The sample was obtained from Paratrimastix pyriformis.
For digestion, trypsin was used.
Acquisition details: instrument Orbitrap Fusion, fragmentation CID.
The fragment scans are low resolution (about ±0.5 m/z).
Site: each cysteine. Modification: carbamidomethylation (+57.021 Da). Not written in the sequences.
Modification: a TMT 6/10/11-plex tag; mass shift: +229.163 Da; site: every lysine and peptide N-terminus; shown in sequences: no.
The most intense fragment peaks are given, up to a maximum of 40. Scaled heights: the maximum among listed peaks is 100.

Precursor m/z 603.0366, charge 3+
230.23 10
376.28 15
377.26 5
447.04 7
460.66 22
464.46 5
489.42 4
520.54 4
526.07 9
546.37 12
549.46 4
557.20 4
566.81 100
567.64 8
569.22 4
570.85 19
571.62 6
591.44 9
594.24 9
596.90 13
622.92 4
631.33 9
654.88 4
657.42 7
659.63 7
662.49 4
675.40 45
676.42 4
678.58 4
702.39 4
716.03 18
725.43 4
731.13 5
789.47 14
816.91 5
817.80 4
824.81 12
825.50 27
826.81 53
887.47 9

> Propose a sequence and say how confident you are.
FSVKPDEGIK, probability 0.99

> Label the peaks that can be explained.
566.81 = b6++, 675.40 = y4, 460.66 = b4++, 716.03 = y9++, 376.28 = y1, 546.37 = y3, 631.33 = b7++, 887.47 = y6, 657.42 = y4-H2O, 676.42 = y4 isotope, 489.42 = y2

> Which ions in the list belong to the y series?
y1, y2, y3, y4, y6 and y9.

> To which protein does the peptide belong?
H/ACA ribonucleoprotein complex subunit (PAPYR_1175, A0ABQ8USB6), residues 96 to 105.